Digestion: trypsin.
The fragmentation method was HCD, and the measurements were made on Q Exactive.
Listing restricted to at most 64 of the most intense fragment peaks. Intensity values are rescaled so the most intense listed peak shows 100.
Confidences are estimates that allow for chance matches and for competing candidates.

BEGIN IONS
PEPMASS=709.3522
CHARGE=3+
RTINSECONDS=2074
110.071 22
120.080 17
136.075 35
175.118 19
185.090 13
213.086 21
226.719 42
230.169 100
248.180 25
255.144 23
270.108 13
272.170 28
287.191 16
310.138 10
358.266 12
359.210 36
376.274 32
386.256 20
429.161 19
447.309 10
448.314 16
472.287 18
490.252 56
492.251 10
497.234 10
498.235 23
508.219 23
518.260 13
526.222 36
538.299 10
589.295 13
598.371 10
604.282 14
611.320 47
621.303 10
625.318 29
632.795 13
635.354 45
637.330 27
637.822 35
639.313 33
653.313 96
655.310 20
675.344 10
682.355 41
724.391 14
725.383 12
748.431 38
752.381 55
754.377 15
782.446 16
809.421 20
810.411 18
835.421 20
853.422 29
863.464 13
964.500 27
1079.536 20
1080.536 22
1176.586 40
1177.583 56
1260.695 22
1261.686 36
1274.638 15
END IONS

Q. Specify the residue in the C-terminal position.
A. Arginine, i.e. R.

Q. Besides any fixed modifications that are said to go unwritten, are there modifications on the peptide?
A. Yes. What should be reported: a TMT 6/10/11-plex tag on the N-terminus.

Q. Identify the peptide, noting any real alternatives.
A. [+229.1629]-EMYVTPPDTDIYSIPR
Conf.: 90%

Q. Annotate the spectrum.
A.
136.075 → imm Y
175.118 → y1
185.090 → PD-CO internal
213.086 → PD internal
230.169 → tag ion
255.144 → y2-NH3
272.170 → y2
310.138 → PPD internal
359.210 → b1
429.161 → PDTD internal
472.287 → y4
490.252 → b2
625.318 → a3
635.354 → y5
637.330 → y11++
637.822 → y11++ 13C
653.313 → b3
724.391 → a4
725.383 → a4 13C
748.431 → y6
752.381 → b4
810.411 → y14-NH3++
835.421 → b5-H2O
853.422 → b5
863.464 → y7
964.500 → y8
1079.536 → y9
1080.536 → y9 13C
1176.586 → y10
1177.583 → y10 13C

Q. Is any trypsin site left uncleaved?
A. None present.

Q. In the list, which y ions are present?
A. y1, y2, y4, y5, y6, y7, y8, y9, y10 and y11.